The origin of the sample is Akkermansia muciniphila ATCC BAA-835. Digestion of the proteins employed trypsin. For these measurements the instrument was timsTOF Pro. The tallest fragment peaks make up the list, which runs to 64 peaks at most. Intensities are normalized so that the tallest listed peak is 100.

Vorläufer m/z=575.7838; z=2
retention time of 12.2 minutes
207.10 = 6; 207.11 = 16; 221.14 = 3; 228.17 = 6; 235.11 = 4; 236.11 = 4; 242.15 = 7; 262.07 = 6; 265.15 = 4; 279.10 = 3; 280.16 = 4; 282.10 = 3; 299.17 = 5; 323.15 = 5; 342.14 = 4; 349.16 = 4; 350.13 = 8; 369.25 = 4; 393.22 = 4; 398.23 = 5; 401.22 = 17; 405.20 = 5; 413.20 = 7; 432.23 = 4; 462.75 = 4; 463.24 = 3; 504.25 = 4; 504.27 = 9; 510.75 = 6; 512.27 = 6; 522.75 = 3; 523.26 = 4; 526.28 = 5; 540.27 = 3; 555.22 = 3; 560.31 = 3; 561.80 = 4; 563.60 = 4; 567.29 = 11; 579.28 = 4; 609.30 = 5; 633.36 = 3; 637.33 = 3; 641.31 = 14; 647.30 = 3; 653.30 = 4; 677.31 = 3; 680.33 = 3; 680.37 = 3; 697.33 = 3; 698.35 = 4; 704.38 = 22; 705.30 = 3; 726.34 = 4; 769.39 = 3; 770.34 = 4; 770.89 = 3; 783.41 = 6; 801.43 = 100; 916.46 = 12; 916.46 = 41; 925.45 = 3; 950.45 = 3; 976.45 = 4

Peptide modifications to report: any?
No, none.

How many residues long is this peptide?
Peptide length = 10 residues.

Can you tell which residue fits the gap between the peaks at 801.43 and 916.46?
Observed 115.03, residue mass 115.03, matched to aspartate (D).

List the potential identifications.
- AYDPSLVEEK (confidence 99%)

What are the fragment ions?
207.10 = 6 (?); 207.11 = 16 (a(2)); 221.14 = 3 (?); 228.17 = 6 (?); 235.11 = 4 (b(2)); 236.11 = 4 (?); 242.15 = 7 (?); 262.07 = 6 (?); 265.15 = 4 (?); 279.10 = 3 (int YD); 280.16 = 4 (?); 282.10 = 3 (?); 299.17 = 5 (?); 323.15 = 5 (?); 342.14 = 4 (?); 349.16 = 4 (?); 350.13 = 8 (b(3)); 369.25 = 4 (?); 393.22 = 4 (?); 398.23 = 5 (?); 401.22 = 17 (y(7)++); 405.20 = 5 (y(3)); 413.20 = 7 (int DPSL); 432.23 = 4 (?); 462.75 = 4 (?); 463.24 = 3 (?); 504.25 = 4 (?); 504.27 = 9 (y(4)); 510.75 = 6 (?); 512.27 = 6 (?); 522.75 = 3 (?); 523.26 = 4 (?); 526.28 = 5 (int PSLVE); 540.27 = 3 (y(9)++); 555.22 = 3 (?); 560.31 = 3 (?); 561.80 = 4 (?); 563.60 = 4 (?); 567.29 = 11 (?); 579.28 = 4 (?); 609.30 = 5 (?); 633.36 = 3 (?); 637.33 = 3 (?); 641.31 = 14 (?); 647.30 = 3 (b(6)); 653.30 = 4 (?); 677.31 = 3 (?); 680.33 = 3 (?); 680.37 = 3 (?); 697.33 = 3 (?); 698.35 = 4 (?); 704.38 = 22 (y(6)); 705.30 = 3 (?); 726.34 = 4 (?); 769.39 = 3 (?); 770.34 = 4 (?); 770.89 = 3 (?); 783.41 = 6 (y(7)-H2O); 801.43 = 100 (y(7)); 916.46 = 12 (?); 916.46 = 41 (y(8)); 925.45 = 3 (?); 950.45 = 3 (?); 976.45 = 4 (?)

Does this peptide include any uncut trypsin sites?
Missed cleavages: none.

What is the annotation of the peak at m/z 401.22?
The annotation at m/z 401.22 is y(7)++, which stands for the last 7 residues (PSLVEEK), charge 2+.

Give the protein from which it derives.
Valine--tRNA ligase (valS, B2UMS7), residues 7 to 16.

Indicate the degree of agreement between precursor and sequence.
That is an error of -2.0 ppm, since the calculated m/z is 575.7850.